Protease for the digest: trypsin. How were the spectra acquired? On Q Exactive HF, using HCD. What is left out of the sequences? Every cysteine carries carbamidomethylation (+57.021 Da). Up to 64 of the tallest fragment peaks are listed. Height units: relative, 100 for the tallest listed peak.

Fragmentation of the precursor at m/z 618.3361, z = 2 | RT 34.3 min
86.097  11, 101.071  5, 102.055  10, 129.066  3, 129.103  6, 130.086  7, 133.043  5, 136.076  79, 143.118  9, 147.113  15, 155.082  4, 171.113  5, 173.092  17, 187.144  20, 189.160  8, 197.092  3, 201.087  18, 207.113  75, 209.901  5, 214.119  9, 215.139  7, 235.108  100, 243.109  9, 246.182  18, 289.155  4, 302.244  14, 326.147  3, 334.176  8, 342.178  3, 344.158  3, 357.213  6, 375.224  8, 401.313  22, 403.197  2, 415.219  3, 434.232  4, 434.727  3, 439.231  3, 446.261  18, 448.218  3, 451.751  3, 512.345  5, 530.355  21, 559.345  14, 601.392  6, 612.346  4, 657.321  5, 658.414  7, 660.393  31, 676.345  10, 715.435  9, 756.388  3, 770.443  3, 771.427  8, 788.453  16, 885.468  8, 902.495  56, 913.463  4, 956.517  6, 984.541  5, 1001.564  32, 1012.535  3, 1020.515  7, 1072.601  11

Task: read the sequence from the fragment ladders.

Precursor record: m/z 618.3361 | charge 2+ | neutral mass 1234.658 Da.

y ladder, starting at 19.018 for water plus a proton, read from the C-terminus:
y1 147.113: +128.095 = K
y2 246.182: +99.069 = V
y3 375.224: +129.042 = E
y4 446.261: +71.037 = A
y5 559.345: +113.084 = L/I
y6 660.393: +101.048 = T
y7 788.453: +128.060 = Q
y8 902.495: +114.042 = N
y9 1001.564: +99.069 = V
y10 1072.601: +71.037 = A
What remains between the final y ion and the whole peptide (MH+)? 163.06 = Y

b ladder, read from the N-terminal end, beginning with a proton (1.007):
b2 235.108: +234.101 = a gap that may be A + Y, or F + S, or H + P (this step gives no order)
b3 334.176: +99.068 = V
b4 448.218: +114.042 = N

YAVNQTLAEVK matches; calculated mass 1234.656 Da. Note that the steps do not separate L from I.

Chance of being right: 99%
Ions assigned: 86.097 imm(L/I) | 101.071 imm(Q) | 102.055 imm(E) | 129.103 y1-H2O | 130.086 y1-NH3 | 136.076 imm(Y) | 143.118 int(AV-CO) | 147.113 y1 | 171.113 int(AV) | 173.092 int(AE-CO) | 187.144 int(TL-CO) | 201.087 int(AE) | 207.113 a2 | 214.119 int(VN) | 215.139 int(TL) | 235.108 b2 | 243.109 int(NQ) | 246.182 y2 | 326.147 int(NQT-H2O) | 334.176 b3 | 342.178 int(VNQ) | 344.158 int(NQT) | 357.213 y3-H2O | 375.224 y3 | 415.219 int(TLAE) | 446.261 y4 | 448.218 b4 | 451.751 y8²⁺ | 559.345 y5 | 660.393 y6 | 770.443 y7-H2O | 771.427 y7-NH3 | 788.453 y7 | 885.468 y8-NH3 | 902.495 y8 | 984.541 y9-NH3 | 1001.564 y9 | 1072.601 y10